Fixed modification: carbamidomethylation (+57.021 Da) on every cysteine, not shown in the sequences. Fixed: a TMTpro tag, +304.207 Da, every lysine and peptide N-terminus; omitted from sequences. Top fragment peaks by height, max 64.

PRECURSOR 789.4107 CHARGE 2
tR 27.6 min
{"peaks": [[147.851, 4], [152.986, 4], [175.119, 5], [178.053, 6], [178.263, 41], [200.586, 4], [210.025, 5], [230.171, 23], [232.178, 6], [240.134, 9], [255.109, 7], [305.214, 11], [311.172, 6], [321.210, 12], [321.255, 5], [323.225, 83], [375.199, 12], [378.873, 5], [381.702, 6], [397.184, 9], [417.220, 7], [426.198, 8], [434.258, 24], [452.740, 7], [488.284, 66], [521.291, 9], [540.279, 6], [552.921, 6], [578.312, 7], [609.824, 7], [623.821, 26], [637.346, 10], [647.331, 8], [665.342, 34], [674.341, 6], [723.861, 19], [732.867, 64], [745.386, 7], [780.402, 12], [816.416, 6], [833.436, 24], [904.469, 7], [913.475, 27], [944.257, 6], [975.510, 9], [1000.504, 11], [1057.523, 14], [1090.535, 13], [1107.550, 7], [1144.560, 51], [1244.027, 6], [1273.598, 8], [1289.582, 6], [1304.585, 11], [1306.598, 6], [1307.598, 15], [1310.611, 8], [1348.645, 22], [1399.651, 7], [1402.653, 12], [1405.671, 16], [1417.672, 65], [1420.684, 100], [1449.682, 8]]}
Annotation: 240.13 -> int. PAA; 305.21 -> intact tag; 311.17 -> int. PAAA; 426.20 -> int. PAAAD; 434.26 -> b1; 488.28 -> y4; 521.29 -> b2; 578.31 -> b3; 623.82 -> b10(2+); 637.35 -> a4; 647.33 -> b4-H2O; 665.34 -> b4; 674.34 -> y6; 723.86 -> b12(2+); 745.39 -> y7; 780.40 -> parent-H2O(2+); 816.42 -> y8; 833.44 -> b6; 904.47 -> b7; 913.48 -> y9; 975.51 -> b8; 1000.50 -> y10; 1057.52 -> y11; 1090.54 -> b9; 1144.56 -> y12
Proposed sequence: ESGSPAAADRAEL (confidence 0.99)
Mods: only the fixed ones | Elemental formula: C59[13C]7H109N17[15N]2O25 | Theoretical neutral mass: 1576.8018 Da | Precursor mass error: +3.2 ppm | Intensity explained: 40% | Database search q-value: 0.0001 | Protein match: Methionine-R-sulfoxide reductase B3, mitochondrial (Msrb3, Q8BU85) | Residues: 241-253 | Organism: Mus musculus | Measured neutral mass: 1576.807 Da

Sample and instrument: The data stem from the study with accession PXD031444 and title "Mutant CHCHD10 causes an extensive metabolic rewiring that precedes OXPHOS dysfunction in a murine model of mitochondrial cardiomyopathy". Biological source: Mus musculus. Digestion was done with trypsin. MS2 spectra: HCD, acquired on Orbitrap Fusion Lumos.